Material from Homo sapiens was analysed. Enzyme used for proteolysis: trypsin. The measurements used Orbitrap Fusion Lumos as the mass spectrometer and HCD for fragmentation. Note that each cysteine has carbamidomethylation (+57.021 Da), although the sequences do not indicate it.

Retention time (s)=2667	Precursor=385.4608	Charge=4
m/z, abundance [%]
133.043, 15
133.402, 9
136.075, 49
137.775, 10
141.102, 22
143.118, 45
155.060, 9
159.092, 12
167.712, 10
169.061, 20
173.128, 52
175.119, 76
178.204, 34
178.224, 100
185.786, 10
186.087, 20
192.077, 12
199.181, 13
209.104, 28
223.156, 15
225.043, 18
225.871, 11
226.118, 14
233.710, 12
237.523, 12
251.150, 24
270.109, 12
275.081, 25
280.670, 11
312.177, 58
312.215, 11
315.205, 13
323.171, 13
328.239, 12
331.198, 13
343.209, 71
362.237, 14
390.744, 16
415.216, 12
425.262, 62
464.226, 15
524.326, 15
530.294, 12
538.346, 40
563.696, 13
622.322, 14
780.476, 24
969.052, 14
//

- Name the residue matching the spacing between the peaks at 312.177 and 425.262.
  The gap comes to 113.085. The residue that fits is leucine or isoleucine (L/I), residue mass 113.084.

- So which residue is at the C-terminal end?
  Residue: arginine (R).

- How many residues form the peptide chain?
  Residue count: 12.

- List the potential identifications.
  GQTVCNVK(gg)LLHR
ID confidence: firm, 99%

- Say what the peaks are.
  175.119  y1+
425.262  y3+
312.177  y2+
538.346  y4+
780.476  y5+
169.061  b2-NH3+
186.087  b2+
390.744  y5++
133.043  Imm-C(cam)
270.109  b3-NH3+

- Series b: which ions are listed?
  b2.

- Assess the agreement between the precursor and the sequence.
  The calculated m/z equals 385.4610; accordingly, the error equals -0.4 ppm.